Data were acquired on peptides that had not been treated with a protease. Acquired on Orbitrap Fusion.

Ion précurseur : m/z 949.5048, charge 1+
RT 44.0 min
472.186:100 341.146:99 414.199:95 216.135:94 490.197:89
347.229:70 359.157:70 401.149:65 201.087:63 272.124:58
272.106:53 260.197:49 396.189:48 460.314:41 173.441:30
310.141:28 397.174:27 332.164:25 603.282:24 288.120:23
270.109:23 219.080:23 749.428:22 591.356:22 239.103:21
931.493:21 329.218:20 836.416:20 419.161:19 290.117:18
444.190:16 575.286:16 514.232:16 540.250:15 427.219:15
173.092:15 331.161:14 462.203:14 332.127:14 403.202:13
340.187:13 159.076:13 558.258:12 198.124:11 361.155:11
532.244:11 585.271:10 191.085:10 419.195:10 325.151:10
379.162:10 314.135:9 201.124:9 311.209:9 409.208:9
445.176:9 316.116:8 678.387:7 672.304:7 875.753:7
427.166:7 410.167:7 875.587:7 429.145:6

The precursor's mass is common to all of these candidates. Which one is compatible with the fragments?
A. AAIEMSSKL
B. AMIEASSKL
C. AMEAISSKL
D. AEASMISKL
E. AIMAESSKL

Candidate D.

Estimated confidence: very strong
Assigned peaks:
| m/z | ion |
|---|---|
| 159.076 | internal-AS |
| 173.092 | a2 |
| 191.085 | internal-SM-CO |
| 198.124 | internal-SK-H2O |
| 201.087 | b2 |
| 201.124 | internal-IS |
| 216.135 | internal-SK |
| 219.080 | internal-SM |
| 260.197 | y2 |
| 270.109 | internal-EAS-H2O |
| 272.106 | internal-ASM-H2O |
| 272.124 | b3 |
| 288.120 | internal-EAS |
| 290.117 | internal-ASM |
| 329.218 | y3-H2O |
| 331.161 | a4 |
| 332.164 | internal-SMI |
| 341.146 | b4-H2O |
| 347.229 | y3 |
| 359.157 | b4 |
| 403.202 | internal-ASMI |
| 419.161 | internal-EASM |
| 419.195 | internal-SMIS |
| 460.314 | y4 |
| 462.203 | a5 |
| 472.186 | b5-H2O |
| 490.197 | b5 |
| 575.286 | a6 |
| 585.271 | b6-H2O |
| 591.356 | y5 |
| 603.282 | b6 |
| 672.304 | b7-H2O |
| 678.387 | y6 |
| 749.428 | y7 |
| 931.493 | prec-H2O |